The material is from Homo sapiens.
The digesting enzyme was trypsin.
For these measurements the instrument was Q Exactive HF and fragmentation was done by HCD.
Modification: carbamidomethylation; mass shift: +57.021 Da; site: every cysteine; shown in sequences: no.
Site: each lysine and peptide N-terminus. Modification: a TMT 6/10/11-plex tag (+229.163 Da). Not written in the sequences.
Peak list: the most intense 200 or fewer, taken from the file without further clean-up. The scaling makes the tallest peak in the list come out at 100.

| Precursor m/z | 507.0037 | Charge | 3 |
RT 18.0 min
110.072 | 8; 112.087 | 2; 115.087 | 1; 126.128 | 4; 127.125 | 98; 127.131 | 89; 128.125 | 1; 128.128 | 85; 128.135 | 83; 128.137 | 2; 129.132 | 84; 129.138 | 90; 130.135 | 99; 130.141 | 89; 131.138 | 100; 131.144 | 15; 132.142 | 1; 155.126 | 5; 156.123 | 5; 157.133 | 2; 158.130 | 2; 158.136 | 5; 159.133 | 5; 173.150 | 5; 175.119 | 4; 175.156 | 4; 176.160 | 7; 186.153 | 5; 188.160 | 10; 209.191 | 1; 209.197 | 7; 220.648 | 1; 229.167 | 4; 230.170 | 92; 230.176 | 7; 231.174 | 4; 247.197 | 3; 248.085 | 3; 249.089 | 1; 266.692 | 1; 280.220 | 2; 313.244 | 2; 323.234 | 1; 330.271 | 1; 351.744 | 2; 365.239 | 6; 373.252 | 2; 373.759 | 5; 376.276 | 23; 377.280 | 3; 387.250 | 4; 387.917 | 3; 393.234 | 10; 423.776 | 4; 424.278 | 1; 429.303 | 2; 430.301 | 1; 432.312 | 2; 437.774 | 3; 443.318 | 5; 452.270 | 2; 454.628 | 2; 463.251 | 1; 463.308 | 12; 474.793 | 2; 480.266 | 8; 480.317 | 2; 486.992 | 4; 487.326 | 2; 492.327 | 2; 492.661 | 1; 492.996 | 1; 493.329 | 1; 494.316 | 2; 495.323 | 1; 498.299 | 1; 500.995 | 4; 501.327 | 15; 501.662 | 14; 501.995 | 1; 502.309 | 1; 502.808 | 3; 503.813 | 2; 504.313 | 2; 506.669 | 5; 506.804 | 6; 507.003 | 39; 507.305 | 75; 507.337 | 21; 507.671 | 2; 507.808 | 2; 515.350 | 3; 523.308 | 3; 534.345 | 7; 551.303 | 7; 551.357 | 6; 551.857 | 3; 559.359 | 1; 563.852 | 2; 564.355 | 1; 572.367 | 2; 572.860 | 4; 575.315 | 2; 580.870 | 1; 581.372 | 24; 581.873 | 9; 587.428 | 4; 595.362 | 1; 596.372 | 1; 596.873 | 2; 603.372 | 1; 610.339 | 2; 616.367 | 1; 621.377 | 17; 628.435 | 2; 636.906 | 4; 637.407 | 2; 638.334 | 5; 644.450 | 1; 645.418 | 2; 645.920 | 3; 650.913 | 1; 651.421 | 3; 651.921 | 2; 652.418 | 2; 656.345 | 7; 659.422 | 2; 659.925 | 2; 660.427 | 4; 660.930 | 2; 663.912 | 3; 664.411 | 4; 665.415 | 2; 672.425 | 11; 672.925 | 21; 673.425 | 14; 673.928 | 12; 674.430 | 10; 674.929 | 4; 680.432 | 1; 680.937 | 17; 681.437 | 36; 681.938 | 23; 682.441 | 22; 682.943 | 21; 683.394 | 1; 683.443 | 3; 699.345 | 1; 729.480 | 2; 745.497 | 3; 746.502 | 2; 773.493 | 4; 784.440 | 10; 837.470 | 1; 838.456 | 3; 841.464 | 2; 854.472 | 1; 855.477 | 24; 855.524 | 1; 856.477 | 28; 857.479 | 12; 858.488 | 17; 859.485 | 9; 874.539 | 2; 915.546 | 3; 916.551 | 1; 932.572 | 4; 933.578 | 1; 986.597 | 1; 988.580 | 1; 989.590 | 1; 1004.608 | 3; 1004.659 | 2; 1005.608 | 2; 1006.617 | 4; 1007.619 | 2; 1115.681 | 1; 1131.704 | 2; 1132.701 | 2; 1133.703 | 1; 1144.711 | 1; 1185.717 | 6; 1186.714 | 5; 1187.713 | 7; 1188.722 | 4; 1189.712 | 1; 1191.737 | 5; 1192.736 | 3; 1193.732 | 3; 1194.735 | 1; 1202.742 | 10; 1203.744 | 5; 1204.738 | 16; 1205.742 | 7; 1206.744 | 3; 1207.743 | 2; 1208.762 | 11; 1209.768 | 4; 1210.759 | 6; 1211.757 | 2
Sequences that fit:
- KGETLRK | 0.90
Modifications: only the fixed ones; Theoretical neutral mass: 1517.9862 Da; Error: +2.0 ppm; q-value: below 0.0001; Organism: Homo sapiens
Peak assignments: 376.276 = y(1) | 266.692 = y(2)^2 | 323.234 = y(3)^2 | 373.759 = y(4)^2 | 932.572 = y(6) | 587.428 = b(1) | 644.450 = b(2) | 773.493 = b(3) | 387.250 = b(3)^2 | 874.539 = b(4) | 437.774 = b(4)^2 | 494.316 = b(5)^2 | 572.367 = b(6)^2 | 515.350 = y(2)-NH3 | 628.435 = y(3)-NH3 | 729.480 = y(4)-NH3 | 915.546 = y(6)-NH3 | 563.852 = b(6)-NH3^2 | 745.497 = a(3) | 500.995 = precursor-H2O^3 | 501.327 = precursor-NH3^3 | 507.003 = precursor^3 | 112.087 = imm(R-NH3) | 230.170 = cleaved tag | 126.128 = reporter | 127.125 = reporter | 127.131 = reporter | 128.125 = reporter | 128.128 = reporter | 128.135 = reporter | 128.137 = reporter | 129.132 = reporter | 129.138 = reporter | 130.135 = reporter | 130.141 = reporter | 131.138 = reporter | 131.144 = reporter | 132.142 = reporter+i | 231.174 = cleaved tag+i | 377.280 = y(1)+i | 501.662 = precursor-NH3^3+i | 501.995 = precursor-NH3^3+2i | 507.337 = precursor^3+i | 507.671 = precursor^3+2i | 564.355 = b(6)-NH3^2+i | 746.502 = a(3)+i | 916.551 = y(6)-NH3+i | 933.578 = y(6)+i